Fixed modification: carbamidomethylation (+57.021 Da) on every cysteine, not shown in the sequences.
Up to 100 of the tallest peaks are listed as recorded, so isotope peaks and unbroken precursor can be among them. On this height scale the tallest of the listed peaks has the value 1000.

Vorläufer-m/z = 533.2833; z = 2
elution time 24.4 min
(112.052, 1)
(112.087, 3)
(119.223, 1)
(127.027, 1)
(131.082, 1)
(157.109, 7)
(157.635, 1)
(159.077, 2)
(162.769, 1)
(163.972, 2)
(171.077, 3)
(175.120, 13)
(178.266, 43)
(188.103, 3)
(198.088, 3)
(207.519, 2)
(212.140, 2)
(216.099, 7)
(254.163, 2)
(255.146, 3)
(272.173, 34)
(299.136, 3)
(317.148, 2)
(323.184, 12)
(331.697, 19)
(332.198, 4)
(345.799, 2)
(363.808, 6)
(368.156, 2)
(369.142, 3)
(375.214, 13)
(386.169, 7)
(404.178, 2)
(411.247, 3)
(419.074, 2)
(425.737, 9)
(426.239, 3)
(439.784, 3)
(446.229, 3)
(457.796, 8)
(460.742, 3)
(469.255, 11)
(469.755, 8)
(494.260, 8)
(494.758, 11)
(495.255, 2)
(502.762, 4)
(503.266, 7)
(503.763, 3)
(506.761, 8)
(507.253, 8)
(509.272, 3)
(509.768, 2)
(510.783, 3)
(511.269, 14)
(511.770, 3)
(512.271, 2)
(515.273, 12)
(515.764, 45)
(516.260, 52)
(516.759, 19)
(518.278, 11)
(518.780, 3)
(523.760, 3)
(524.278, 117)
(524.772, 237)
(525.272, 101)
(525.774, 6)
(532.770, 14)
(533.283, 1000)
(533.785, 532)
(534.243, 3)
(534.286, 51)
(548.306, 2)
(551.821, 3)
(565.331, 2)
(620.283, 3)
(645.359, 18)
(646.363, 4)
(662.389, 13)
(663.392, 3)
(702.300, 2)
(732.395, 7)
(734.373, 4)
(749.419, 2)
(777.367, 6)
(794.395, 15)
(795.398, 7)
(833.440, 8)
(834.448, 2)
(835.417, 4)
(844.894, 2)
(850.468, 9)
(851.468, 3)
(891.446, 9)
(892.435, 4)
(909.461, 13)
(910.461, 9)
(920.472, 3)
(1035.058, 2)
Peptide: QSTSPHRPR
ID confidence: very strong
PTMs: none; Calculated monoisotopic mass: 1064.5475 Da; Matched intensity: 86%; Bond coverage: 7 of 8; Species: Rhizobium etli
Assigned peaks: 175.120: y1+, 272.173: y2+, 565.331: y4+, 662.389: y5+, 331.697: y5++, 749.419: y6+, 375.214: y6++, 850.468: y7+, 425.737: y7++, 469.255: y8++, 216.099: b2+, 317.148: b3+, 404.178: b4+, 794.395: b7+, 891.446: b8+, 446.229: b8++, 157.109: y1-H2O+, 254.163: y2-H2O+, 255.146: y2-NH3+, 411.247: y3-NH3+, 548.306: y4-NH3+, 645.359: y5-NH3+, 323.184: y5-NH3++, 732.395: y6-NH3+, 833.440: y7-NH3+, 920.472: y8-NH3+, 460.742: y8-NH3++, 198.088: b2-H2O+, 299.136: b3-H2O+, 386.169: b4-H2O+, 620.283: b6-H2O+, 777.367: b7-NH3+, 188.103: a2+, 524.278: parent-H2O++, 524.772: parent-NH3++, 533.283: parent++, 112.087: immonium R-NH3, 332.198: y5++ M+1, 426.239: y7++ M+1, 469.755: y8++ M+1, 525.272: parent-NH3++ M+1, 525.774: parent-NH3++ M+2, 533.785: parent++ M+1, 534.286: parent++ M+2, 646.363: y5-NH3+ M+1, 663.392: y5+ M+1, 795.398: b7+ M+1, 834.448: y7-NH3+ M+1, 851.468: y7+ M+1

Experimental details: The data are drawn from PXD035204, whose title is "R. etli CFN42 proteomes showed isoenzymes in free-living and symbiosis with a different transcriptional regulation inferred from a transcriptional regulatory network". The sample was sourced from Rhizobium etli CFN 42. Recorded for this sample: strain: CFN42; material: bacteroids from root nodules; setting: symbiosis with Phaseolus vulgaris; time: 18 days post-inoculation. Enzyme: trypsin. Instrument: LTQ (fragmentation by HCD).